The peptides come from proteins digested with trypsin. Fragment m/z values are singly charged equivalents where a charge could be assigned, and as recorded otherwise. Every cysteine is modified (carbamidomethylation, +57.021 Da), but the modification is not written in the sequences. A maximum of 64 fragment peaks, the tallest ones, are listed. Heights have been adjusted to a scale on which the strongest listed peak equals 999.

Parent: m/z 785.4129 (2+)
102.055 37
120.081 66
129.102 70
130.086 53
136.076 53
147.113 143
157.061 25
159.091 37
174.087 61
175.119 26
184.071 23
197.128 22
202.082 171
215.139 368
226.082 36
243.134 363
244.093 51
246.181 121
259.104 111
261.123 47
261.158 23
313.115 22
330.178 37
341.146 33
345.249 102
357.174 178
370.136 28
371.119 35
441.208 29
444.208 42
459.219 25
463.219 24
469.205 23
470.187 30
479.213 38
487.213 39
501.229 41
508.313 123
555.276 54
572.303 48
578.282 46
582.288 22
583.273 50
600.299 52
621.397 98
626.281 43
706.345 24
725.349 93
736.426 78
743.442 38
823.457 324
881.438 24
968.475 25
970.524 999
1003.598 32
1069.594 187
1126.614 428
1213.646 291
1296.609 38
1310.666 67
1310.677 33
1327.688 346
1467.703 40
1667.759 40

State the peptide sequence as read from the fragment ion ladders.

In neutral form, the 2+ precursor at m/z 785.4129 has a mass of 1568.811 Da.

Take water plus a proton (19.018) as the start and read the y series from the C-terminus:
y1 147.113: +128.095 = K
y2 246.181: +99.068 = V
y3 345.249: +99.068 = V
y4 508.313: +163.064 = Y
y5 621.397: +113.084 = L/I
y6 736.426: +115.029 = D
y7 823.457: +87.031 = S
y8 970.524: +147.067 = F
y9 1069.594: +99.070 = V
y10 1126.614: +57.020 = G
y11 1213.646: +87.032 = S
y12 1327.688: +114.042 = N
Whole peptide (MH+) minus the last y ion: 242.13 = possibly E + L/I, or K + N (order not shown)

b ladder, starting at 1.007 for a proton, read from the N-terminus:
b2 243.134: +242.127 = possibly E + L/I, or K + N (order not shown)
b3 357.174: +114.040 = N
b4 444.208: +87.034 = S
b5 501.229: +57.021 = G
b6 600.299: +99.070 = V

Reading, N- to C-terminus: [242.127 Da]NSGVFSDLYVVK (unresolved stretches are given as masses). L stands for leucine or isoleucine, which have the same mass.

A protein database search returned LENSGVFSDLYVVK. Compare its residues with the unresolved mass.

- LE: calculated 242.127, observed 242.127
Peptide mass: 1568.809 Da (calculated).

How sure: 0.99
What each peak is:
970.524 → y8
1126.614 → y10
215.139 → a2
243.134 → b2
1327.688 → y12
823.457 → y7
1213.646 → y11
1069.594 → y9
357.174 → b3
202.082 → int. NS
147.113 → y1
508.313 → y4
246.181 → y2
259.104 → int. NSG
345.249 → y3
621.397 → y5
736.426 → y6
129.102 → y1-H2O
1310.666 → y12-NH3
120.081 → imm. F
174.087 → int. NS-CO
136.076 → imm. Y
130.086 → y1-NH3
600.299 → b6
244.093 → int. EN
583.273 → b6-NH3
572.303 → a6
444.208 → b4
501.229 → b5
479.213 → int. SDLY
102.055 → imm. E
226.082 → int. EN-H2O
463.219 → int. FSDL
184.071 → int. NS-H2O
582.288 → b6-H2O